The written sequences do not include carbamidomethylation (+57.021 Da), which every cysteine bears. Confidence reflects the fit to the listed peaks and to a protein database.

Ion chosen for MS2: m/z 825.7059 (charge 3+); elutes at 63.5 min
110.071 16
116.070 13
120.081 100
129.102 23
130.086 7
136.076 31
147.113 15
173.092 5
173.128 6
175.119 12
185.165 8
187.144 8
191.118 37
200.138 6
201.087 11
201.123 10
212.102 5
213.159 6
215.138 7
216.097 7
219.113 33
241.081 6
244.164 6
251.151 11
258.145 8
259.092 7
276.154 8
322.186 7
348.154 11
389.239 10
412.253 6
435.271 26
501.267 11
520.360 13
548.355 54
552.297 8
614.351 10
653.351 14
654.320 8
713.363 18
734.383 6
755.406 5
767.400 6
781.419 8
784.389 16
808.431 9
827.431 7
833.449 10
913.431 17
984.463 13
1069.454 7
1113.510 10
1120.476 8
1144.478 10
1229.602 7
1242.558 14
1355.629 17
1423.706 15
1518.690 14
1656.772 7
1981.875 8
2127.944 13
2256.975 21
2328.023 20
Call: FAEEQSQHYLEEAEMTYLEK (99%)
Modified residues: none
Molecular formula: C109H159N25O39S
Calculated mass: 2474.0948 Da
Mass error: +0.4 ppm
Cleavages seen: 15 of 19
Observed mass: 2474.096 Da
Residues the ladder does not order: E4-H8
Labelled peaks: 147.113: y1 | 276.154: y2 | 389.239: y3 | 552.297: y4 | 653.351: y5 | 784.389: y6 | 913.431: y7 | 984.463: y8 | 1113.510: y9 | 1242.558: y10 | 1355.629: y11 | 1518.690: y12 | 2127.944: y17 | 2256.975: y18 | 2328.023: y19 | 219.113: b2 | 348.154: b3 | 1120.476: b9 | 129.102: y1-H2O | 130.086: y1-NH3 | 258.145: y2-H2O | 1981.875: y16-NH3 | 191.118: a2 | 173.092: internal AE-CO | 201.087: internal AE | 216.097: internal QS | 241.081: internal EE-H2O | 259.092: internal EE | 110.071: Imm-H | 120.081: Imm-F | 136.076: Imm-Y

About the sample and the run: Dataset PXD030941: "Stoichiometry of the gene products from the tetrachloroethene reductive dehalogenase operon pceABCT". Proteolytic enzyme: trypsin. Acquisition instrument: Orbitrap Exploris 480.